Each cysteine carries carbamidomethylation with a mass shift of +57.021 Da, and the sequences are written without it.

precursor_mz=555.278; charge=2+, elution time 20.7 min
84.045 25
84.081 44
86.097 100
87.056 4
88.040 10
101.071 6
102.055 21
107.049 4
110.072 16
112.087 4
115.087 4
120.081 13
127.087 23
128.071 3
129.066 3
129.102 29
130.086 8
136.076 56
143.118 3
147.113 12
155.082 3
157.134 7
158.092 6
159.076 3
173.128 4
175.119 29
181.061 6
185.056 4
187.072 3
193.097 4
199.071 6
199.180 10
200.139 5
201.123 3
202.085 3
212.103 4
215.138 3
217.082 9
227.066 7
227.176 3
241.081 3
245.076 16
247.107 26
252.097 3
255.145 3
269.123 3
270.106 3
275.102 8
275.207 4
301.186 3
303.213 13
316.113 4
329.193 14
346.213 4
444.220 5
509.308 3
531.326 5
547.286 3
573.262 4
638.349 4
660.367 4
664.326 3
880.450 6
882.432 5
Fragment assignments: no ion series assigned
Rank 1: no confident match

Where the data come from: The protease here was trypsin. Note that fragmentation was by HCD.